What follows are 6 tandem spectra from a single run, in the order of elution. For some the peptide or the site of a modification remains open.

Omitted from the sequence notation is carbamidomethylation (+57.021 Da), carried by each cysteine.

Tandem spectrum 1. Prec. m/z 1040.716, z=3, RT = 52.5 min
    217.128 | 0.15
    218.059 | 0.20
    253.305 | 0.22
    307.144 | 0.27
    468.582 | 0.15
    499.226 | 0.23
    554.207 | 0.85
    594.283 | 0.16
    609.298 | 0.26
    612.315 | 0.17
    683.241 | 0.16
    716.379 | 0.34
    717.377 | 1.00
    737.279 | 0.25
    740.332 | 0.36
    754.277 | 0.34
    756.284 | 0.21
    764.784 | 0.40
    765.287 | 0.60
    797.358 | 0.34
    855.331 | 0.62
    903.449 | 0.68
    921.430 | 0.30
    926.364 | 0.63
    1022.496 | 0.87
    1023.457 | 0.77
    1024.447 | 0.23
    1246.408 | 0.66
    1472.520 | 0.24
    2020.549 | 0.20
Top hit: GCGCTGQYSQTCTQGPGACCATAESCCK selected as M+3 [toss-up, 60%]; else GCGCTGQYSQTCTQ[Deamidated]GPGACCATAESCCK selected as M+2 [long shot, 10%]; else GCGCTGQYSQ[Deamidated]TCTQGPGACCATAESCCK selected as M+2 [long shot, 10%]; else GCGCTGQ[Deamidated]YSQTCTQGPGACCATAESCCK selected as M+2 [long shot, 10%]
Either deamidation, or the instrument picked a heavier isotope.
Source protein: Uncharacterized protein (NEMVEDRAFT_v1g243369, A7S7F4)
Species: Nematostella vectensis
Explained peaks, taking the likeliest candidate: 218.06 [b2]; 307.14 [y2]; 554.21 [y4]; 683.24 [y5]; 754.28 [y6]; 756.28 [y14-NH3^2]; 764.78 [y14^2]; 765.29 [y14^2 iso1]; 855.33 [y7]; 926.36 [y8]; 1246.41 [y10]

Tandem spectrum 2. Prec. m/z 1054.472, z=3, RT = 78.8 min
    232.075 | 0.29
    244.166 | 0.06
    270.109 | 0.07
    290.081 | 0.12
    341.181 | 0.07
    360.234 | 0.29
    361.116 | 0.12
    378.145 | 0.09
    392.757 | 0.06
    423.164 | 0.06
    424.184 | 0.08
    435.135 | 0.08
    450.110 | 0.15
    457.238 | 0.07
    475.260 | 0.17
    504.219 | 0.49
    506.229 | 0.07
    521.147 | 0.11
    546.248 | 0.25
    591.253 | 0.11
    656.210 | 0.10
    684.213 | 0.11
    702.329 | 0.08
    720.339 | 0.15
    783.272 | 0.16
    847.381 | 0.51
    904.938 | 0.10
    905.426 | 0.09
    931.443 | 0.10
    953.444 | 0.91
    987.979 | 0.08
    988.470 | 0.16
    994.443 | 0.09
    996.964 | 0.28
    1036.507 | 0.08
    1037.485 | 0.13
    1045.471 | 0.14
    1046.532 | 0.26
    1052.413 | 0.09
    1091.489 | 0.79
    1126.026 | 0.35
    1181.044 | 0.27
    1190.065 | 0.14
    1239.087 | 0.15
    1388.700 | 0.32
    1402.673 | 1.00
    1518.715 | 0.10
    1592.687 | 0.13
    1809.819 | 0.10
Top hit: ACECYVQGTVSPPGHDPTLPFPCDDKGR selected as M+1 [near certain, 99%]
PTMs: only the fixed ones
Formula: C134H202N38O45S3
Source protein: Laminin subunit gamma-1 (NEMVEDRAFT_v1g119462, A7SIF3)
Species: Nematostella vectensis
Residues whose order the peaks leave open: A1-C2, Q7-V10, P12-D16, P17-L19, P22-D24, K26-R28
Explained peaks: 232.08 [b2]; 290.08 [int. CE]; 360.23 [y3]; 361.12 [b3]; 424.18 [y7^2]; 450.11 [int. CEC]; 475.26 [y4]; 504.22 [int. PPGHD]; 521.15 [b4]; 546.25 [y9^2]; 656.21 [a5]; 684.21 [b5]; 783.27 [b6]; 847.38 [y7]; 953.44 [y17^2]; 994.44 [y8]; 996.96 [y18^2]; 1037.49 [y19-H2O^2]; 1091.49 [y9]; 1181.04 [y22-NH3^2]; 1239.09 [y23^2]; 1402.67 [y12]

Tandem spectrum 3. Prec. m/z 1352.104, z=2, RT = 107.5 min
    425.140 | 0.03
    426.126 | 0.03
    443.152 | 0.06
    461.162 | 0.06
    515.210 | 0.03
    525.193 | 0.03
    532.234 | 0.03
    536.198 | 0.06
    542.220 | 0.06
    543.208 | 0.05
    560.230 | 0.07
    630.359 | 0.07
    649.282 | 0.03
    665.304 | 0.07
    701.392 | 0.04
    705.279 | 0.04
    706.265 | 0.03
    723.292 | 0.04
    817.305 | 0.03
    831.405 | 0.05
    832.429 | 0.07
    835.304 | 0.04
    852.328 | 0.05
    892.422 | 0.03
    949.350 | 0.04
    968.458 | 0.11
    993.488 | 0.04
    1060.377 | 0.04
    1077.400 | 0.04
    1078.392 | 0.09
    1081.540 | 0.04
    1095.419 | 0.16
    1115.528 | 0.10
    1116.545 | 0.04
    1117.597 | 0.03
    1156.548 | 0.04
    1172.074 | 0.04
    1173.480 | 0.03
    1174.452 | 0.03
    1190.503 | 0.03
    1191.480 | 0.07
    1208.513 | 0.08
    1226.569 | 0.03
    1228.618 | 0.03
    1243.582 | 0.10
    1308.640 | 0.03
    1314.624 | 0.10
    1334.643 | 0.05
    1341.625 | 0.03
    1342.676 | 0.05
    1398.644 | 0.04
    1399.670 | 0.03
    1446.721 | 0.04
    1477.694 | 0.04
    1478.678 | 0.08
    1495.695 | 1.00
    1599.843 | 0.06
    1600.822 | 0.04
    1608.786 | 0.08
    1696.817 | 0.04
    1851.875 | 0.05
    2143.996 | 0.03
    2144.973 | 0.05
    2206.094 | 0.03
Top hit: SGNSDVYENEIPGGQYTNLHFQAY [near certain, 99%]
PTMs: none
Formula: C119H167N31O42
Residues whose order the peaks leave open: S1-D5, N9-E10, G14-Q15, N18-L19, H20-Y24
Explained peaks: 443.15 [b5-H2O]; 461.16 [b5]; 532.23 [a6]; 536.20 [int. YENE]; 542.22 [b6-H2O]; 543.21 [b6-NH3]; 560.23 [b6]; 665.30 [y5]; 705.28 [b7-H2O]; 706.27 [b7-NH3]; 723.29 [b7]; 835.30 [b8-NH3]; 852.33 [b8]; 892.42 [y7]; 949.35 [b9-NH3]; 993.49 [y8]; 1077.40 [b10-H2O]; 1078.39 [b10-NH3]; 1095.42 [b10]; 1156.55 [y9]; 1190.50 [b11-H2O]; 1191.48 [b11-NH3]; 1208.51 [b11]; 1341.63 [y11]; 1398.64 [y12]; 1477.69 [y13-H2O]; 1478.68 [y13-NH3]; 1495.70 [y13]; 1608.79 [y14]; 1851.88 [y16]; 2144.00 [y18]

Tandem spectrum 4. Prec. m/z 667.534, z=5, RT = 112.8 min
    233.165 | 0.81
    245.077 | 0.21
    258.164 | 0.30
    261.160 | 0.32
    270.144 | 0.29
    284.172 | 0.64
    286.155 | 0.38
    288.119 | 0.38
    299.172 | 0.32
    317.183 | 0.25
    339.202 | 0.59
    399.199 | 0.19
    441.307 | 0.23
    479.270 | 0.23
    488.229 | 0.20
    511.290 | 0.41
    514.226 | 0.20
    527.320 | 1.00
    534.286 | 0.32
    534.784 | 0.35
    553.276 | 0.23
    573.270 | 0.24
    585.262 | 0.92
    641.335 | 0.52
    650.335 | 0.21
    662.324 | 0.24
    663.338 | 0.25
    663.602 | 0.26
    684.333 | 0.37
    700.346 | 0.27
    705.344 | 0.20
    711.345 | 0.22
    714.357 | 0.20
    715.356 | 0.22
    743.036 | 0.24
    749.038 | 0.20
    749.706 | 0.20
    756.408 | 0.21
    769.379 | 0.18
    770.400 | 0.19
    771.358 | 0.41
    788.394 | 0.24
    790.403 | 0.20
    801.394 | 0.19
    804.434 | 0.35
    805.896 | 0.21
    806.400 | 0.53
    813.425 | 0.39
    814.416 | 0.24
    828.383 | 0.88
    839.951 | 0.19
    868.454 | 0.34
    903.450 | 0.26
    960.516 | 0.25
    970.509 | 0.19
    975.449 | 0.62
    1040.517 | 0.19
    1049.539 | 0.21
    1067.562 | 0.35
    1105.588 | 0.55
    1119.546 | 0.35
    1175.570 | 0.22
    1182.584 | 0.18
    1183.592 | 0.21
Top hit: IFTGHSAVVEDVSWHLLHESLFGSVADDHK selected as M+1 [very likely, 90%]
PTMs: none
Formula: C151H222N40O46
Source protein: Histone-binding protein RBBP4-like N-terminal domain-containing protein (NEMVEDRAFT_v1g165676, A7S2K4)
Species: Nematostella vectensis
Residues whose order the peaks leave open: I1-F2, T3-A7, V9-E19, H29-K30
Explained peaks: 233.17 [a2]; 261.16 [b2]; 284.17 [y2]; 399.20 [y3]; 488.23 [y9^2]; 514.23 [y4]; 585.26 [y5]; 684.33 [y6]; 714.36 [b7]; 715.36 [b7 iso1]; 749.04 [b20^3]; 771.36 [y7]; 813.43 [b8]; 828.38 [y8]; 975.45 [y9]; 1175.57 [y11]

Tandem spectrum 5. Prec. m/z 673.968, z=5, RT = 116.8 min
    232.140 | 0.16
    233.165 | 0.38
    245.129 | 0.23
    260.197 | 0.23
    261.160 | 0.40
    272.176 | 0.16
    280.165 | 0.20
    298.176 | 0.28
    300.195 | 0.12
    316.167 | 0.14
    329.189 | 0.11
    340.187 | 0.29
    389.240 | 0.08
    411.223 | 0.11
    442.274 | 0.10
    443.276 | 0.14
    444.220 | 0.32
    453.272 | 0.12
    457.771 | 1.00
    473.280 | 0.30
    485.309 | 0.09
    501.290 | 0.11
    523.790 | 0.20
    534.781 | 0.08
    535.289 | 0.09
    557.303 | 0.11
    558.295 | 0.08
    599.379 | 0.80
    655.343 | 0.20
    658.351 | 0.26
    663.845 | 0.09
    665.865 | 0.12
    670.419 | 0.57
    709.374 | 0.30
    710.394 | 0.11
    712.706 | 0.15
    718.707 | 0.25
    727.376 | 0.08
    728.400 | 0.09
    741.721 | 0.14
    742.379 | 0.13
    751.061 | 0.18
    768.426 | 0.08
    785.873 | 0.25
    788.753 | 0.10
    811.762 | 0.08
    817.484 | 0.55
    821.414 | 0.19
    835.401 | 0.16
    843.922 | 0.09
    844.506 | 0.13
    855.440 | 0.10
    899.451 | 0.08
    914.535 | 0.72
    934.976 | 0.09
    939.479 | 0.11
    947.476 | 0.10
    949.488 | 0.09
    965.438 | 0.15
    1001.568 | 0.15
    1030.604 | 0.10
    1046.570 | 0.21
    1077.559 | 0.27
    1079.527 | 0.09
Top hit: LFIGGLKDEHSEEDVKTALAPLSPFAPLEIK selected as M+1 [near certain, 99%]
PTMs: none
Formula: C155H246N36O47
Source protein: RRM domain-containing protein (NEMVEDRAFT_v1g54798, A7SIE8)
Species: Nematostella vectensis
Residues whose order the peaks leave open: L1-F2, I3-E12, E13-D14, T17-A20, P27-L28, I30-K31
Explained peaks: 233.17 [a2]; 245.13 [int. PF]; 260.20 [y2]; 261.16 [b2]; 280.17 [int. PLS-H2O]; 298.18 [int. PLS]; 300.20 [y5^2]; 316.17 [int. PFA]; 340.19 [int. PLE]; 389.24 [y3]; 411.22 [int. APLE]; 453.27 [int. PLEI]; 457.77 [y8^2]; 501.29 [y9^2]; 599.38 [y5]; 655.34 [int. PFAPLE]; 663.85 [b12^2]; 670.42 [y6]; 718.71 [b20^3]; 751.06 [b21^3]; 785.87 [b14^2]; 788.75 [b22^3]; 817.48 [y7]; 835.40 [b15^2]; 899.45 [b16^2]; 914.54 [y8]; 1001.57 [y9]; 1077.56 [b20^2]

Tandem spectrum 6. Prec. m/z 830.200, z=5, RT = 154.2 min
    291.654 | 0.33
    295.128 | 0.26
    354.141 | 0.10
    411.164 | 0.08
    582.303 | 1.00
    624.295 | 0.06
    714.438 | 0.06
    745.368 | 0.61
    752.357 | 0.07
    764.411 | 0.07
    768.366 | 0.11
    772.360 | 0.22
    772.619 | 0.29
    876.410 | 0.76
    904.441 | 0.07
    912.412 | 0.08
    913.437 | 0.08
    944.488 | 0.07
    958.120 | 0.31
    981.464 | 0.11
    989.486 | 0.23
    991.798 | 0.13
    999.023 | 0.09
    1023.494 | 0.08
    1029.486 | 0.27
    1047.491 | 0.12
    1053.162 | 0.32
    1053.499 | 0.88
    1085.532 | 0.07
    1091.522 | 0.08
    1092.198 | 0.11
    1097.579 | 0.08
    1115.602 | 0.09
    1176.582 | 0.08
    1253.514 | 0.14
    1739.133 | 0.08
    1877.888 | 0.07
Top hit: TDHGIDLFWVAVHEFGHSLGLDHSSNVDAIMYPFYR selected as M+1 [very likely, 85%]
PTMs: none
Formula: C191H269N49O54S
Source protein: Peptidase metallopeptidase domain-containing protein (NEMVEDRAFT_v1g32224, A7RJ23)
Species: Nematostella vectensis
Residues whose order the peaks leave open: T1-H3, I5-L7, F8-H17, S18-N26, V27-D28, P33-R36
Explained peaks: 291.65 [y4^2]; 354.14 [b3]; 411.16 [b4]; 582.30 [y4]; 745.37 [y5]; 752.36 [b7]; 876.41 [y6]; 958.12 [b26^3]; 981.46 [b17^2]; 989.49 [y7]; 1029.49 [b28^3]; 1053.16 [b29^3]; 1053.50 [b29^3 iso1]

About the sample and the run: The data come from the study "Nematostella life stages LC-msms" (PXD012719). Taxonomy: Nematostella vectensis. Peptides were produced with trypsin as the protease. Instrument: Q Exactive (fragmentation by HCD).